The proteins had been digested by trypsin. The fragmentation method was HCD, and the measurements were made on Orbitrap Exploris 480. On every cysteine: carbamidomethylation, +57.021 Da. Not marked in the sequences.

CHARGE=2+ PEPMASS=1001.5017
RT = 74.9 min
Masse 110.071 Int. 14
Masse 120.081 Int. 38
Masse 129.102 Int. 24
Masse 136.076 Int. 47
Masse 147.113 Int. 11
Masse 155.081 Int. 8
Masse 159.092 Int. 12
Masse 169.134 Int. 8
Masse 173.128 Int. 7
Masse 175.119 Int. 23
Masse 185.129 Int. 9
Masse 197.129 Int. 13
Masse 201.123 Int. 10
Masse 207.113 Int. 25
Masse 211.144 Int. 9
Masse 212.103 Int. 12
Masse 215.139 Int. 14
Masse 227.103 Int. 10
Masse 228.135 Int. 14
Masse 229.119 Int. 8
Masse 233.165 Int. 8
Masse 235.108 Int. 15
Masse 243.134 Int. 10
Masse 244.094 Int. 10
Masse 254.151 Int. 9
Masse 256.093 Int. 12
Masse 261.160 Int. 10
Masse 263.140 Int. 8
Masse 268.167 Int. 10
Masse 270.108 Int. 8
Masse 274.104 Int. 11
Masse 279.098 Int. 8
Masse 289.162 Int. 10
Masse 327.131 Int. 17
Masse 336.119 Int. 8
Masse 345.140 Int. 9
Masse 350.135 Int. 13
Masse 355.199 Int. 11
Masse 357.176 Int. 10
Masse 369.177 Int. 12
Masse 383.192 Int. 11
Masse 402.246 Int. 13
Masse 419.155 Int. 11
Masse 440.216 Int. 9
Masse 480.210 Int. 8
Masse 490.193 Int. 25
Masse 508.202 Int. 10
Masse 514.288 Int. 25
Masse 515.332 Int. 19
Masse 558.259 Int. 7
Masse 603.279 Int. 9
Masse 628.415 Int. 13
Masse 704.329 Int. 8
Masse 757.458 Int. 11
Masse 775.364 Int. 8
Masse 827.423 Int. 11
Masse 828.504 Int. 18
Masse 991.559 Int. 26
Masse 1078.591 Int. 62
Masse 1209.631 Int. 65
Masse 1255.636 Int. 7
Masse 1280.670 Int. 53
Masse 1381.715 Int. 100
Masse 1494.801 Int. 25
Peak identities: y1 (175.119), y2 (289.162), y3 (402.246), y4 (515.332), y5 (628.415), y6 (757.458), y8 (991.559), y9 (1078.591), y10 (1209.631), y11 (1280.670), y12 (1381.715), y13 (1494.801), b2 (235.108), b3 (350.135), b5 (508.202), b5-H2O (490.193), b6-H2O (603.279), b7-H2O (704.329), b8-H2O (775.364), a2 (207.113), a5 (480.210), int TI-H2O (197.129), int TI (215.139), int LN (228.135), int EI (243.134), int DGT-H2O (256.093), int DGT (274.104), int YD (279.098), int YDG (336.119), Y immonium (136.076)
Plausible peptides:
1. AYDGTITAMSYAEILLNR: 0.99
Mods: none; Molecular formula: C88H140N22O29S; Theoretical neutral mass: 2000.9877 Da; Mass error: +0.6 ppm; Backbone bonds with an ion: 14 of 17; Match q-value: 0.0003; Order taken from the database: A1-Y2, G4-T5, Y11-A12